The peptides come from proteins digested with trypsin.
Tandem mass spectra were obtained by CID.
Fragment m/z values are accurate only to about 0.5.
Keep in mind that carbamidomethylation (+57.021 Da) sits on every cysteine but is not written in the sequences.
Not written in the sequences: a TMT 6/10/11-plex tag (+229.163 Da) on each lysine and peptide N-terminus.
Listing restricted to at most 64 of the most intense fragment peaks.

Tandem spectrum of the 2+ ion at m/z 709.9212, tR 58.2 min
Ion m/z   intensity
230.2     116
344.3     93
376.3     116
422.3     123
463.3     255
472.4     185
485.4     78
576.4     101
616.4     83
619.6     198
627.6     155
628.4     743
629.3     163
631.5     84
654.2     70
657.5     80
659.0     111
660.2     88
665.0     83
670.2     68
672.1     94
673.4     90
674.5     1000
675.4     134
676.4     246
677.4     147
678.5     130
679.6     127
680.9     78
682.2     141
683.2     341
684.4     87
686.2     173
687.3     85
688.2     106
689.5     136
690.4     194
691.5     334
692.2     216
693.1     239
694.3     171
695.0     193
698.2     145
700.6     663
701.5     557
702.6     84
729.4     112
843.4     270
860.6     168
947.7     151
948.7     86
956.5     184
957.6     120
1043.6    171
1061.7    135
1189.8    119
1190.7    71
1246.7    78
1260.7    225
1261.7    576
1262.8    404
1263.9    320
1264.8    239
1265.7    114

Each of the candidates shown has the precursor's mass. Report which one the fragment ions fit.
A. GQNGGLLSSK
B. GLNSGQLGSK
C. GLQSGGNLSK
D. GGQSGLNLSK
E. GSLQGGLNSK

Candidate D: GGQSGLNLSK.

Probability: 99%
Assignments:
y(1) +K	376.3
y(2) +S	463.3
y(3) +L	576.4
y(4) +N	690.4
y(6) +GL	860.6
y(7) +S	947.7
b(2) +GG	344.3
b(3) +Q	472.4
b(5) +SG	616.4
b(6) +L	729.4
b(7) +N	843.4
b(8) +L	956.5
b(9) +S	1043.6
prec-18^2	700.6
y(7) 13C	948.7
b(8) 13C	957.6